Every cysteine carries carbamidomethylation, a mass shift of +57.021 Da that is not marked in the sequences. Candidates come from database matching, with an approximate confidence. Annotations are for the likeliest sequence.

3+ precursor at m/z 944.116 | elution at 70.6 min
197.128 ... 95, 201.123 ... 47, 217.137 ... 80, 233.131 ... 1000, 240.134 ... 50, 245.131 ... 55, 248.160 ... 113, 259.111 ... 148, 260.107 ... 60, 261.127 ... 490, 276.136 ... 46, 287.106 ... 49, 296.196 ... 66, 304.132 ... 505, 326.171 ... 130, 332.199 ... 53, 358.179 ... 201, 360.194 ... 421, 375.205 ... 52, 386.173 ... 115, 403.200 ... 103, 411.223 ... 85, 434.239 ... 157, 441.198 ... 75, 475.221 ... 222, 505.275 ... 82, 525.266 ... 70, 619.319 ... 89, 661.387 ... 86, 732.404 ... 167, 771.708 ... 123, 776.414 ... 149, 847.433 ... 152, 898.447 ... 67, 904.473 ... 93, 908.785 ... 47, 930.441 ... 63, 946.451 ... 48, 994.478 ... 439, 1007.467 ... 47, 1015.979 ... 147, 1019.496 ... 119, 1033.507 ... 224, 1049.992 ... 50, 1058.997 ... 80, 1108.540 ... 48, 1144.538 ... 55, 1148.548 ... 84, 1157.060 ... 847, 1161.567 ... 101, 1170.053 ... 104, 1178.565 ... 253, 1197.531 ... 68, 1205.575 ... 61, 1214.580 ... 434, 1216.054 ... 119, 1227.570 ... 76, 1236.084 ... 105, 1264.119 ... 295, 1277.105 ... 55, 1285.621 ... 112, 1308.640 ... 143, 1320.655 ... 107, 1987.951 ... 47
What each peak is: 197.128 (internal PV) | 240.134 (b2-CH4SO) | 248.160 (y2) | 276.136 (a2) | 304.132 (b2) | 326.171 (internal PVE) | 375.205 (a3) | 403.200 (b3) | 411.223 (internal VDPV) | 434.239 (y3) | 441.198 (internal DPVE) | 505.275 (y4) | 619.319 (y5) | 732.404 (y6) | 847.433 (y7) | 994.478 (y16++) | 1033.507 (y8) | 1058.997 (y17++) | 1108.540 (y18++) | 1144.538 (y9-NH3) | 1148.548 (y19-NH3++) | 1157.060 (y19++) | 1161.567 (y9) | 1205.575 (y20-H2O++) | 1214.580 (y20++) | 1264.119 (y21++) | 1308.640 (y10) | 1320.655 (y22++) | 1987.951 (y16)
Candidate: (+43.01)-M(+15.99)IVDPVEPHGEMKFQWDLNAWTK
P(correct): 40%

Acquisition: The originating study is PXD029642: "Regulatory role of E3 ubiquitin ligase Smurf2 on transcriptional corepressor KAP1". Derived from Homo sapiens. Sample conditions: strain: HEK293T; material: cells; genotype: FLAG-KAP1 overexpression. enzyme=trypsin. For these measurements the instrument was Q Exactive and fragmentation was done by HCD.